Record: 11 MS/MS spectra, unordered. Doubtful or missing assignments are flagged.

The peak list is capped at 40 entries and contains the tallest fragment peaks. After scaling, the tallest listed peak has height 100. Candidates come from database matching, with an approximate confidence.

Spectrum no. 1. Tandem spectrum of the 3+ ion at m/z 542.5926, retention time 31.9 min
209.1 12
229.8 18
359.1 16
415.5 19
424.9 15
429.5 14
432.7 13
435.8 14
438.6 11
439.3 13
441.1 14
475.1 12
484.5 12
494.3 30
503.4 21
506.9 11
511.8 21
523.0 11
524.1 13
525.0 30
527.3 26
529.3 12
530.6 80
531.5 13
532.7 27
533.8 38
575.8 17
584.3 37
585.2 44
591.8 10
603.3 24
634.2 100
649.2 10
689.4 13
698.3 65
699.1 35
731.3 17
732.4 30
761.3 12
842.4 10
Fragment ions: y4 at 475.1; y5 at 603.3; y6 at 732.4; y9²⁺ at 527.3; y10²⁺ at 584.3; y11²⁺ at 634.2; y12²⁺ at 698.3; b3 at 359.1; b9²⁺ at 511.8; b4-NH3 at 441.1
ID: DNEVNHALEQQEAK isolated at M+1
Confidence in the match: almost certain
Other candidates: none close
From protein: Myopalladin (MYPN, Q86TC9)
Species: Homo sapiens

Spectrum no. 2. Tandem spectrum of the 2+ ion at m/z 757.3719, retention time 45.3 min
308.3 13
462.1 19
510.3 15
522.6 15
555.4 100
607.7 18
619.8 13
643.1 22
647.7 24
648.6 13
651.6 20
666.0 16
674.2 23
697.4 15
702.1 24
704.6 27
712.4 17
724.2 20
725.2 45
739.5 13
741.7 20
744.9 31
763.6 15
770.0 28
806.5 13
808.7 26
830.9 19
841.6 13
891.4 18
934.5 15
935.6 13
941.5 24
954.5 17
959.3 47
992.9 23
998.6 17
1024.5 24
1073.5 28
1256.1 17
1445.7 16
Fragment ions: y5 at 555.4; y7 at 770.0; y9 at 954.5; b9 at 959.3
ID: MEELGLASQPPEGR
Confidence in the match: more likely than not
Other candidates: none close

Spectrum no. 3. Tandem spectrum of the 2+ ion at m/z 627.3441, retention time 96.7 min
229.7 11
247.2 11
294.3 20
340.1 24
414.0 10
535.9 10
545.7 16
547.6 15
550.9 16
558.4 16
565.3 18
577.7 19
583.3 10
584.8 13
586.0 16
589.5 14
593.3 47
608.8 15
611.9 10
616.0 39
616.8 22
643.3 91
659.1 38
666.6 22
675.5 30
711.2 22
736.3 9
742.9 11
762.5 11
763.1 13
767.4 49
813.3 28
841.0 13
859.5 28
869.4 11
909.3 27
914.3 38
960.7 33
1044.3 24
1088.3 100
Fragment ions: y2 at 294.3; y7 at 767.4; y8 at 914.3; b3 at 340.1; b6 at 659.1; b8 at 859.5; b9 at 960.7; b10 at 1088.3
ID: LLLFGDSITQF
Confidence in the match: almost certain
Other candidates: none close
Error: +2.6 ppm
From protein: Isoamyl acetate-hydrolyzing esterase 1 homolog (IAH1, Q2TAA2)
Species: Homo sapiens

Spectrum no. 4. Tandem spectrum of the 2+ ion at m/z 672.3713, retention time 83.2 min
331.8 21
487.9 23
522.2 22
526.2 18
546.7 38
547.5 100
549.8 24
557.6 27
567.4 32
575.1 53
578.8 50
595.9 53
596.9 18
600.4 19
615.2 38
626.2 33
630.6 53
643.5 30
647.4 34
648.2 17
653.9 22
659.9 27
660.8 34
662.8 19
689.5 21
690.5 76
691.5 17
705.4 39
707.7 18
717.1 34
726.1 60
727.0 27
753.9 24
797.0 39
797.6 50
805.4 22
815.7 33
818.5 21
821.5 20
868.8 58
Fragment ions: nothing assigned
ID: unassigned

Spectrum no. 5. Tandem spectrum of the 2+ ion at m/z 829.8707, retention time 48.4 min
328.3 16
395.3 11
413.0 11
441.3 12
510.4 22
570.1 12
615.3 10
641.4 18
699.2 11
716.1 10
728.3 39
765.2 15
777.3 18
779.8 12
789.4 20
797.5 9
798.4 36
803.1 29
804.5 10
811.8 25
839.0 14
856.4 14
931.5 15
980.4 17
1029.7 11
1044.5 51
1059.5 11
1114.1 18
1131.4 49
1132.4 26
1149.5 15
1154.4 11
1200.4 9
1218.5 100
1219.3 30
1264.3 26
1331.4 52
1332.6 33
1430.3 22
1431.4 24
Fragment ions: y3 at 395.3; y5 at 641.4; y6 at 728.3; y7 at 856.4; y9 at 1044.5; y10 at 1131.4; y11 at 1218.5; y12 at 1331.4; y13²⁺ at 716.1; b3 at 328.3; b4 at 441.3; b6 at 615.3; b9 at 931.5; b11 at 1149.5; y4 or b5-H2O at 510.4; y10 isotope at 1132.4; y11 isotope at 1219.3
ID: PMVISSGMQSMDTM(ox)K
Confidence in the match: highly likely
Other candidates: none close
Error: +5.1 ppm
From protein: N-acetylneuraminate-9-phosphate synthase (NANS, Q9NR45)
Species: Homo sapiens

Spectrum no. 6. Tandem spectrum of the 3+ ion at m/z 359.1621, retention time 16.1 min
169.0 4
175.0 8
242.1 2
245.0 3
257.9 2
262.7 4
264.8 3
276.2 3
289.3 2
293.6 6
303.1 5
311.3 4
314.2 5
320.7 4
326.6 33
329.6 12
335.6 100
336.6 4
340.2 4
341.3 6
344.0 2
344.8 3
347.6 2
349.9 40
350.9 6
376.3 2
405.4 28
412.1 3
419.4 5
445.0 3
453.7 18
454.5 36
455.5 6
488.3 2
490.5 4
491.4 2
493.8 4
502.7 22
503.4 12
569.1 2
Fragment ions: y1 at 175.0; y9²⁺ at 454.5; y10²⁺ at 502.7; y10³⁺ at 335.6; b2 at 169.0; y9-H3PO4²⁺ at 405.4; y10-H3PO4²⁺ at 453.7; y10-H2O³⁺ at 329.6; b5-H3PO4 at 488.3; prec-H3PO4³⁺ at 326.6
ID: APS(ph)IHGGSGGR
Confidence in the match: highly likely
Other candidates: none close
Error: +3.4 ppm
From protein: Keratin, type I cytoskeletal 19 (KRT19, P08727)
Species: Homo sapiens

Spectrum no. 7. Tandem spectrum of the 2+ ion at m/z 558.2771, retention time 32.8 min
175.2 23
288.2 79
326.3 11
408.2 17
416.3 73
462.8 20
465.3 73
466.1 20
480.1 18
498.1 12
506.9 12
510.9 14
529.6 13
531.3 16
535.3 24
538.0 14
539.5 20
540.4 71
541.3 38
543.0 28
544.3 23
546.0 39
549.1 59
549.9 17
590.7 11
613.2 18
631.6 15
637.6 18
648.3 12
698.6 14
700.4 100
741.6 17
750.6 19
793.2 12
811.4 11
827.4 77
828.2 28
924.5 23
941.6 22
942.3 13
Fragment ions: y1 at 175.2; y2 at 288.2; y4 at 529.6; y6 at 700.4; y8²⁺ at 465.3; b9 at 941.6; b8-NH3 at 811.4; b9-NH3 at 924.5; y3 or b4 at 416.3; prec-H2O²⁺ at 549.1
ID: DANN(deam)GNLQLR
Confidence in the match: highly likely
Other candidates: DAN(deam)NGNLQLR, less likely
Same sequence; the site is what is uncertain.
Error: +2.6 ppm
From protein: Lupus La protein (SSB, P05455)
Species: Homo sapiens

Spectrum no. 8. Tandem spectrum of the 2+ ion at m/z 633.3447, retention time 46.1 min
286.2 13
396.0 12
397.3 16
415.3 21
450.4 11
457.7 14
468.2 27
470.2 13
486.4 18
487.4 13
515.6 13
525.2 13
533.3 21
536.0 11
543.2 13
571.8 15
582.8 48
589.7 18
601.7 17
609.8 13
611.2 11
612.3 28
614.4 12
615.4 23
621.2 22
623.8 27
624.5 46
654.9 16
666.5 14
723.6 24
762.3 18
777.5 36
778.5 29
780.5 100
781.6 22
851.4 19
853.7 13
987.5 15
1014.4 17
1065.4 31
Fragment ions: y6 at 666.5; y7 at 723.6; y8 at 780.5; y9 at 851.4; y11 at 1065.4; y11²⁺ at 533.3; y12²⁺ at 582.8; b4 at 415.3; b5 at 486.4; b6 at 543.2; b4-H2O at 397.3; b5-H2O at 468.2; b6-H2O at 525.2; prec-H2O²⁺ at 624.5; y8 isotope at 781.6
ID: TVTLAGGPSFTSK
Confidence in the match: almost certain
Other candidates: none close
Error: +6.7 ppm
From protein: Endosome/lysosome-associated apoptosis and autophagy regulator 1 (ELAPOR1, Q6UXG2)
Species: Homo sapiens

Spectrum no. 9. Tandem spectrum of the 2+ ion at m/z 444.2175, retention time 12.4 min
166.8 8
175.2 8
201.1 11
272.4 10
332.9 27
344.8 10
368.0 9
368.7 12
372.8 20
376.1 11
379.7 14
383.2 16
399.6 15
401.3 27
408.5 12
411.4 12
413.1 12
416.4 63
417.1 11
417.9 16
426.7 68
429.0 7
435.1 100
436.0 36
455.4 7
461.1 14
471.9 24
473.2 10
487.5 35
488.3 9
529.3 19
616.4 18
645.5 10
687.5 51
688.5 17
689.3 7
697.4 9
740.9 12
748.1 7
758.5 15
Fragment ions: y1 at 175.2; y4 at 416.4; y5 at 487.5; y7 at 687.5; b2 at 201.1; b4 at 401.3; b6 at 529.3; b4-H2O at 383.2; b5-NH3 at 455.4; y2 or b3 at 272.4; y6 or b7 at 616.4; prec-H2O²⁺ at 435.1; y5 isotope at 488.3; y7 isotope at 688.5
ID: AEAEAGSPR
Confidence in the match: almost certain
Other candidates: none close
Error: +6.7 ppm
From protein: Epiplakin (EPPK1, P58107)
Species: Homo sapiens

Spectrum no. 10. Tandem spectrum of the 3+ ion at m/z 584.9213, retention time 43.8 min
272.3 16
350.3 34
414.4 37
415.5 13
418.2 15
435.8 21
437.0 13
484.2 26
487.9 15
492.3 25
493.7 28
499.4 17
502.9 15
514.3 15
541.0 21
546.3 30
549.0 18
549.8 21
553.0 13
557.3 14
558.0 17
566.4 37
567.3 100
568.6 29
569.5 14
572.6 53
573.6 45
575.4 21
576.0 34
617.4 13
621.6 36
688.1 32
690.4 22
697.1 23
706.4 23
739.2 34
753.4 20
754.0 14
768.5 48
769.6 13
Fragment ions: y4 at 492.3; y5 at 621.6; y6 at 768.5; y8²⁺ at 499.4; b7²⁺ at 350.3; b9²⁺ at 435.8; b13²⁺ at 697.1; b14²⁺ at 753.4
ID: SQHSSGN(deam)GNDFEMITK
Confidence in the match: highly likely
Other candidates: SQHSSGNGN(deam)DFEMITK, less likely
Same sequence; the site is what is uncertain.
Error: -0.0 ppm
From protein: Translocation protein SEC62 (SEC62, Q99442)
Species: Homo sapiens

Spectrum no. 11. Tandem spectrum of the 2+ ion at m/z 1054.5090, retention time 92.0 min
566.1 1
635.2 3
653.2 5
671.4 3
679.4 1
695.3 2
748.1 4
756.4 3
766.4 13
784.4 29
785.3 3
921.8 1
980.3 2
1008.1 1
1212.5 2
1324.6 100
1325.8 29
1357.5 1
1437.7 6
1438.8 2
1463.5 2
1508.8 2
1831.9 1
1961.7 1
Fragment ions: y12 at 1324.6; y13 at 1437.7; b6 at 671.4; b7 at 784.4; b9 at 980.3; b11 at 1212.5; b18 at 1961.7; b6-H2O at 653.2; b7-H2O at 766.4; a7 at 756.4; b7 isotope at 785.3; y12 isotope at 1325.8; y13 isotope at 1438.8
ID: SSYFDAIPVTMTMSSIVMK
Confidence in the match: highly likely
Other candidates: none close
Error: -0.2 ppm
From protein: Lysophosphatidylcholine acyltransferase 1 (LPCAT1, Q8NF37)
Species: Homo sapiens

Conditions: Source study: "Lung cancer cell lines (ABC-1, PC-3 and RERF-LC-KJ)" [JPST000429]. The sample analysed here came from Homo sapiens. Proteins were cut into peptides with trypsin. Run on LTQ Orbitrap, fragmented with CID. Low-resolution MS/MS; allow 0.5 m/z on fragment masses.